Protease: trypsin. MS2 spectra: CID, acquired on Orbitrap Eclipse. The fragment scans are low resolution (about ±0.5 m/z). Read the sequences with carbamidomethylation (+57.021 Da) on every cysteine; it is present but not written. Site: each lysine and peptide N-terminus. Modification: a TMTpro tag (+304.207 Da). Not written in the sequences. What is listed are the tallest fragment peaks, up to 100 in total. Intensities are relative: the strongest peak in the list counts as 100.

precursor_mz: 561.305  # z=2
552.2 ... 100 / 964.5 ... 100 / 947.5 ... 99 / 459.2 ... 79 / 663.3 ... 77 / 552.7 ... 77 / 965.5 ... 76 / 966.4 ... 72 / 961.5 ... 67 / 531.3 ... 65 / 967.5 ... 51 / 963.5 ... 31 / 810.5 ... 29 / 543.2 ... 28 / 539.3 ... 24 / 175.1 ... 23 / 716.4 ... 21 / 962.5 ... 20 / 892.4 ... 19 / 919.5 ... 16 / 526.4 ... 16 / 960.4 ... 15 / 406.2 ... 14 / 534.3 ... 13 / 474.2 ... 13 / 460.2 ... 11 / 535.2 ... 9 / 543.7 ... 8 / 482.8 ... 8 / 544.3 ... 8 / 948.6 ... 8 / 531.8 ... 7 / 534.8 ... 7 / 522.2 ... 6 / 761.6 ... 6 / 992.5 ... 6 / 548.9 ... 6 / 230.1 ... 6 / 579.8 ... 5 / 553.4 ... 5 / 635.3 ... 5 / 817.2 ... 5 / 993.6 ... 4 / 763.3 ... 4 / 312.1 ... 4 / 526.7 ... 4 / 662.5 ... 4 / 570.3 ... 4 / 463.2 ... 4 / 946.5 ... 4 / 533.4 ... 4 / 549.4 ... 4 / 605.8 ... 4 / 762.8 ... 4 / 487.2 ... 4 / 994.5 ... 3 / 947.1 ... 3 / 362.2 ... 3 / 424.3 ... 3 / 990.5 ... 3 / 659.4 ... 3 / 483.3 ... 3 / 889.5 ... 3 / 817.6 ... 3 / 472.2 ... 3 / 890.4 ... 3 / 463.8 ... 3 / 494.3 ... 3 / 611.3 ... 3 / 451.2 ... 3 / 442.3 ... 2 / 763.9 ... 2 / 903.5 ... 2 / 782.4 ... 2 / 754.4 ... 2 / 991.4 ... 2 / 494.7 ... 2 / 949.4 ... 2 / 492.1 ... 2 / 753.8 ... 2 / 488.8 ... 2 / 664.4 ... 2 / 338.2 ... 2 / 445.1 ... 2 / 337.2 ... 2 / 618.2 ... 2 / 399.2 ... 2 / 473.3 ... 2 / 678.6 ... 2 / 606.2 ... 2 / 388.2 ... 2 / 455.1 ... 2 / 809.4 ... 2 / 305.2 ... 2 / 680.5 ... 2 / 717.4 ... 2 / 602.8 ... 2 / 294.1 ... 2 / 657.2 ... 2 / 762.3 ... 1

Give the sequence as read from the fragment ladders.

The 2+ precursor at m/z 561.305 corresponds to a neutral mass of 1120.595 Da.

In the y series, reading runs from the C-terminus and begins at water plus a proton (19.018):
y1 175.1: +156.1 = R
y2 312.1: +137.0 = H
y3 459.2: +147.1 = F
y5 659.4: +200.2 = a mass that would fit A + E, or L/I + S, or T + V
y6 716.4: +57.0 = G
Delta (MH+ - last y): 405.2 = T with the terminal +304.21

b fragments, read from the N-terminus, starting with one proton (1.007):
b1 406.2: +405.2 = T with the terminal +304.21
b2 463.2: +57.0 = G
b3 534.3: +71.1 = A
b4 663.3: +129.0 = E
b5 810.5: +147.2 = F
b6 947.5: +137.0 = H
From the final b ion to the whole peptide (MH+ minus water): 156.1 = R

It matches TGAEFHR, which is 1120.595 Da by calculation.

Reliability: confident
Peak annotations:
175.1 → y1
312.1 → y2
406.2 → b1
442.3 → y3-NH3
459.2 → y3
460.2 → y3 M+1
463.2 → b2
474.2 → b6++
534.3 → b3
552.2 → precursor-H2O++
570.3 → y4-H2O
635.3 → a4
659.4 → y5
663.3 → b4
664.4 → b4 M+1
716.4 → y6
717.4 → y6 M+1
782.4 → a5
810.5 → b5
919.5 → a6
947.5 → b6
948.6 → b6 M+1